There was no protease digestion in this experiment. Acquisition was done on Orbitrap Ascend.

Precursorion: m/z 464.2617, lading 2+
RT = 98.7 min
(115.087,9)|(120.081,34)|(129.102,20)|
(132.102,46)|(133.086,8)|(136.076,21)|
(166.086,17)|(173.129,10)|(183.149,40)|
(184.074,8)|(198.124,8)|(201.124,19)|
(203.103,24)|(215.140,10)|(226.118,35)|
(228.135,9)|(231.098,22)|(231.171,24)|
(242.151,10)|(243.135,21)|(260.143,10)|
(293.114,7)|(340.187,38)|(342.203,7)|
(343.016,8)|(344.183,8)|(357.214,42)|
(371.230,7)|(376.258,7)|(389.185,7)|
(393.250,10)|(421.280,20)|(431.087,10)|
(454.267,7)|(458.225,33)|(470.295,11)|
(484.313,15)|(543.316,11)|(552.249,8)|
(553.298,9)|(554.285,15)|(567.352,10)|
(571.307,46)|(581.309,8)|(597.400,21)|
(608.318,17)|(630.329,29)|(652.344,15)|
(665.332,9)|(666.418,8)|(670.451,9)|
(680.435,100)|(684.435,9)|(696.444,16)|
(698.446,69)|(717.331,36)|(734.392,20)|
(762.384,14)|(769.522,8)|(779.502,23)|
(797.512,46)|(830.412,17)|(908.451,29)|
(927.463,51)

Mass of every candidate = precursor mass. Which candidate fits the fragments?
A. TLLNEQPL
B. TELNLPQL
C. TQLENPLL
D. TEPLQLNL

Option B. The number of matched b and y ions is 4 for A, 7 for B, 1 for C and 2 for D.

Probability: 95%
Identified fragments:
y1 132.10
b5 571.31
y3 357.21
y3-NH3 340.19
b4 458.23
a2 203.10
b2 231.10
y2-NH3 243.14
b5-NH3 554.29
y4 470.30
a5 543.32
y2-H2O 242.15
b5-H2O 553.30
b3 344.18